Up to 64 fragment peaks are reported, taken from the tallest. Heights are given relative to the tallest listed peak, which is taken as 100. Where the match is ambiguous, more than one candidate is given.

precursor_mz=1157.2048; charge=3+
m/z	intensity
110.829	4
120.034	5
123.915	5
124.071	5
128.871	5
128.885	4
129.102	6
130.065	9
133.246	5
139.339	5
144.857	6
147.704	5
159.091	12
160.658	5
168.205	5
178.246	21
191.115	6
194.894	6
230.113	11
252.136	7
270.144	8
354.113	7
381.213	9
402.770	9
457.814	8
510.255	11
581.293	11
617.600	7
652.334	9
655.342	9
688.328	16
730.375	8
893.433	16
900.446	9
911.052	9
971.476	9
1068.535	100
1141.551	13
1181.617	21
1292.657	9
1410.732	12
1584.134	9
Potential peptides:
* K[+58.0055]GSQTLGYFTSEEDGNTWTQLPATFAAEAYK, 25%
Fragment matches: 129.102 is y1-H2O; 159.091 is imm W; 230.113 is b4^2; 252.136 is internal-PAT-H2O; 270.144 is internal-PAT; 381.213 is y3; 510.255 is y4; 581.293 is y5; 652.334 is y6; 655.342 is y12^2; 730.375 is b7; 893.433 is b8; 900.446 is y8; 971.476 is y9; 1068.535 is y10; 1141.551 is b10; 1181.617 is y11; 1292.657 is y12-NH3; 1410.732 is y13

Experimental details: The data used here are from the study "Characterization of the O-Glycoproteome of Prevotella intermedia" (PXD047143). Sample from Prevotella intermedia ATCC 25611 = DSM 20706. The sample: strain: ATCC 25611. Proteolysis was carried out with trypsin. Data were collected on Orbitrap Fusion Lumos.